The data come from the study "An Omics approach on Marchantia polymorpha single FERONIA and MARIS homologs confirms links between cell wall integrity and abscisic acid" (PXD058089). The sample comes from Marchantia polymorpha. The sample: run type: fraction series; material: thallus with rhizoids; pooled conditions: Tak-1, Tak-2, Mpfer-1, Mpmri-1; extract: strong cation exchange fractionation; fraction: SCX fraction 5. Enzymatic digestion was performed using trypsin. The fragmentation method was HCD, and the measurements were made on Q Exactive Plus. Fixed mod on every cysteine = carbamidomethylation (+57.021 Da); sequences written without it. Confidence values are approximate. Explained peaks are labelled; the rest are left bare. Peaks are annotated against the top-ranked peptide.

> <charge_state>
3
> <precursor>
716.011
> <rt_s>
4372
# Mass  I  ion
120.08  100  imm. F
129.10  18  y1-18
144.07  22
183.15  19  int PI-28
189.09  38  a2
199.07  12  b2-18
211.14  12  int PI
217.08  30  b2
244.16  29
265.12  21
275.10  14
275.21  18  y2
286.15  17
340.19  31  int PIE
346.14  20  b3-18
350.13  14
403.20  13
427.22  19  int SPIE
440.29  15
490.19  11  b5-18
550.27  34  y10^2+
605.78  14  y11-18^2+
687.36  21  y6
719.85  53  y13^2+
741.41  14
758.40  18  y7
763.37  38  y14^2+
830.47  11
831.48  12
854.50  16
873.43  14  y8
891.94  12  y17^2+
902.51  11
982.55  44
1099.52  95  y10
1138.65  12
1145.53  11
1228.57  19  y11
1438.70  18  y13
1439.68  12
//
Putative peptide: DTFGSISPIEPEDAPEADKK [99%]
Modifications: none | Intensity explained: 70% | Backbone bonds with an ion: 10 of 19 | Protein: Uncharacterized protein (AXG93_939s1130, A0A176VP60) | Protein positions: 211-230 | Precursor neutral mass: 2145.011 Da | Order not shown by the fragments: D1-T2, G4-I6, P8-I9, P11-E12, P15-D18